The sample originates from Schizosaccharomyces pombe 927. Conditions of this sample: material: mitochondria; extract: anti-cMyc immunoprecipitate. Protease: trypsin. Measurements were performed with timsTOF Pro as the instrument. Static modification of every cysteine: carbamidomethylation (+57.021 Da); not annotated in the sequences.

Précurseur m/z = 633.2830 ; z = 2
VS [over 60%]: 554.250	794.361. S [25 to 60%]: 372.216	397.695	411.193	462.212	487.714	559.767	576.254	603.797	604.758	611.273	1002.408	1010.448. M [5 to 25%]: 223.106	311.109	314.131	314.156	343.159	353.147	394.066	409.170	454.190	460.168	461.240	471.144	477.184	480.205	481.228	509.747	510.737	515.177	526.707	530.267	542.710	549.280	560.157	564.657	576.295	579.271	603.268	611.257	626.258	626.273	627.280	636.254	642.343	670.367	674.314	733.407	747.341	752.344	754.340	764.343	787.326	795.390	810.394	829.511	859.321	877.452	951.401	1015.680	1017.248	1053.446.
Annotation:
- y5+, 626.273
- y7+ +PA, 794.361
- y8++ +E, 462.212
- y9+ +S, 1010.448
- y10++ +P, 554.250
- b4+, 343.159
- b5-H2O+, 454.190
Candidate: GTPSEPACGFSR
Confidence: 90%
Next best: none
Elemental formula: C52H80N16O19S | Monoisotopic mass: 1264.5506 Da | Precursor mass error: +0.6 ppm | Bonds covered: 5 of 11 | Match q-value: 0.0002 | Source protein: Monothiol glutaredoxin-4 (grx4, O74790) | Location: 165-176 | Taxon: Schizosaccharomyces pombe | Neutral mass: 1264.551 Da | Residues whose order the peaks leave open: G1-T2, P6-A7, C8-R12